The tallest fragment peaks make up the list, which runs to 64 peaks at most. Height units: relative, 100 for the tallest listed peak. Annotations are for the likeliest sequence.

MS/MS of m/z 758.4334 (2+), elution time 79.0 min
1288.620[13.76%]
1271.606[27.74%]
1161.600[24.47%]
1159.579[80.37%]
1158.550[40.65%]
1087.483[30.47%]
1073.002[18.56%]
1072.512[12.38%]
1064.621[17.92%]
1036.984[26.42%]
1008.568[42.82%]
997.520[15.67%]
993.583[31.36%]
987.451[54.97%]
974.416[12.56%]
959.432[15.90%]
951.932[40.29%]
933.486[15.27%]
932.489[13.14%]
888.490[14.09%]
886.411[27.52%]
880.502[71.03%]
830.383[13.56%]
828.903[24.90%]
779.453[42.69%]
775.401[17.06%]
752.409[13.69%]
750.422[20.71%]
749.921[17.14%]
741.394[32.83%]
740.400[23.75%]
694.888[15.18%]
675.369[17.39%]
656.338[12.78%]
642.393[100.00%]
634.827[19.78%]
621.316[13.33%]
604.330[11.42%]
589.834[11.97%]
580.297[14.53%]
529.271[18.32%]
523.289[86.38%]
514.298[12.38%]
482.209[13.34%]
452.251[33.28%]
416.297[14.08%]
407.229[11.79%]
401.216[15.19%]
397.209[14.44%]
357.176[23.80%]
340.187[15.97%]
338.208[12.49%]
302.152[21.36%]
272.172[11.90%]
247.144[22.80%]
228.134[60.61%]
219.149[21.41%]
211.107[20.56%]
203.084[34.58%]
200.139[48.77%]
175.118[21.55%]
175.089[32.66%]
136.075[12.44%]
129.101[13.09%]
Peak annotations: [(416.297, "y3 +IRK"), (642.393, "y5 +PE"), (779.453, "y6 +H"), (880.502, "y7 +T"), (993.583, "y8 +I"), (1064.621, "y9 +A"), (589.834, "y10²⁺ +N"), (338.208, "b3 +[Gln->pyro-Glu]-QLL"), (452.251, "b4 +N"), (523.289, "b5 +A"), (129.101, "y1-H2O"), (749.921, "precursor-NH3²⁺"), (340.187, "PEI internal"), (750.422, "precursor-NH3²⁺ 13C")]
Likeliest peptide: [Gln->pyro-Glu]-QLLNAITHPEIRK [firm, 99%]
Modifications: cyclisation to pyroglutamate on the N-terminus
Molecular formula: C68H114N20O19
Error: -3.1 ppm
Bond coverage: 7 of 12
Taxon: Homo sapiens
Precursor neutral mass: 1514.852 Da

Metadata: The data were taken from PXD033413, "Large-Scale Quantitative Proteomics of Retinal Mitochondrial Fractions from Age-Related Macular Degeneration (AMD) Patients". The sample under study is from Homo sapiens. Recorded for this sample: material: retinal pigment epithelium, organelle-enriched fraction; clinical group: early AMD (Minnesota Grading System stage 2). The proteins had been digested by trypsin. The experiment used Orbitrap Fusion Lumos as its mass spectrometer.